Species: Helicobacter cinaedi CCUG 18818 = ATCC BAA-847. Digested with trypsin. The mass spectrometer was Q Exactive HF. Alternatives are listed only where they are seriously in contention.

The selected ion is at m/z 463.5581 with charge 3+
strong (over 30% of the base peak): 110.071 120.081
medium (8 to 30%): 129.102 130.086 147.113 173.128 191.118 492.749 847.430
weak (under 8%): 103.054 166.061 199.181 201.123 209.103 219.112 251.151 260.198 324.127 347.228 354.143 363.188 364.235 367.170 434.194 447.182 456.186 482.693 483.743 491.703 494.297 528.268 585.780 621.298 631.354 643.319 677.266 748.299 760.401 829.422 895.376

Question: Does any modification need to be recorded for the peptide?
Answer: No reportable modification.

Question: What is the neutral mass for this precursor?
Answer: 1387.652 Da; that is (m/z − 1.00728) times 3.

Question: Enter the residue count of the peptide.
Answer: Number of residues: 12.

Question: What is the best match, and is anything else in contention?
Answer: FADAHSEHFSLK [99%]

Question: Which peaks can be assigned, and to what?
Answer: imm(H) 110.071; imm(F) 120.081; y1-H2O 129.102; y1-NH3 130.086; y1 147.113; int SL-CO 173.128; a2 191.118; int SL 201.123; int AH 209.103; b2 219.112; y2 260.198; int DAH 324.127; y3 347.228; int HSE 354.143; y8-H2O^2+ 483.743; y8^2+ 492.749; y4 494.297; y9^2+ 528.268; y10^2+ 585.780; y11^2+ 621.298; y5 631.354; y6 760.401; y7-H2O 829.422; y7 847.430; b8 895.376

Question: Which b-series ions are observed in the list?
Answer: b2 and b8.

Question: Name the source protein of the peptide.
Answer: Large ribosomal subunit protein uL10 (rplJ, A0AAI8MNP3), residues 94 to 105.

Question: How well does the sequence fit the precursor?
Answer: Calculated m/z 463.5580 implies an error of +0.3 ppm.